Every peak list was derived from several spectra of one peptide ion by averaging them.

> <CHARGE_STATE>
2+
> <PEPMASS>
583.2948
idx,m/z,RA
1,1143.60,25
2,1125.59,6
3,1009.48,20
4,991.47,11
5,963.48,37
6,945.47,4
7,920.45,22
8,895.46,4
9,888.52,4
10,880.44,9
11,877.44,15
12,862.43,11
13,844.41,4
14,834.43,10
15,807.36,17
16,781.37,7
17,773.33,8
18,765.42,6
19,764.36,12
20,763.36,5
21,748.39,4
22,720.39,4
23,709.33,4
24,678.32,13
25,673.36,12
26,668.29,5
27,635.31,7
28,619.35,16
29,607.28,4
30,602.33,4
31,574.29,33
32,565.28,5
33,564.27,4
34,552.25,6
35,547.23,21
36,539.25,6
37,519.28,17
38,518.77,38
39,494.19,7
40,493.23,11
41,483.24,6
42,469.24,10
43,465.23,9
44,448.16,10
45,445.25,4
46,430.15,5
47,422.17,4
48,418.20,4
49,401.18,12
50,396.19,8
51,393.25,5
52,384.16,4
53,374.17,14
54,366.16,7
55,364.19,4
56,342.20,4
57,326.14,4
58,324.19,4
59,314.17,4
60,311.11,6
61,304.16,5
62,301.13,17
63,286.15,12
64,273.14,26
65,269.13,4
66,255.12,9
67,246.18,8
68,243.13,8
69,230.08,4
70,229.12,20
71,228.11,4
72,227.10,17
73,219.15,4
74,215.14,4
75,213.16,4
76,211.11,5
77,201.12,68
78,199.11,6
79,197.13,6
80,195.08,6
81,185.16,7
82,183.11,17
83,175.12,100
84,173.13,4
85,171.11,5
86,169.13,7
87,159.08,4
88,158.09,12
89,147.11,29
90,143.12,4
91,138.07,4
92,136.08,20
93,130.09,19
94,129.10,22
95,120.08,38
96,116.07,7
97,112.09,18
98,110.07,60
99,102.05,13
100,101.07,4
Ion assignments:
| m/z | ion |
|---|---|
| 175.12 | y1 |
| 304.16 | y2 |
| 418.20 | y3 |
| 602.33 | y5 |
| 673.36 | y6 |
| 469.24 | y8(2+) |
| 518.77 | y9(2+) |
| 229.12 | b2 |
| 342.20 | b3 |
| 493.23 | b4 |
| 564.27 | b5 |
| 748.39 | b7 |
| 862.43 | b8 |
| 991.47 | b9 |
| 158.09 | y1-NH3 |
| 286.15 | y2-H2O |
| 401.18 | y3-NH3 |
| 807.36 | y7-NH3 |
| 920.45 | y8-NH3 |
| 211.11 | b2-H2O |
| 324.19 | b3-H2O |
| 844.41 | b8-H2O |
| 102.05 | a1 |
| 201.12 | a2 |
| 465.23 | a4 |
| 720.39 | a7 |
| 834.43 | a8 |
| 963.48 | a9 |
| 574.29 | precursor-H2O(2+) |
| 364.19 | int. VLE(na) |
| 112.09 | Imm-R-NH3 |
| 519.28 | y9(2+) M+1 |
Peptide matches:
1) EVLEALANER with a sodium ion in place of a proton (+21.982 Da); the site is not settled, probability 99%
Source protein: Shikimate kinase 1 (aroK, P0A6D7); Residues: 131-140; Organism: Escherichia coli

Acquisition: Organism(s): Escherichia coli. Which fragmentation method? HCD.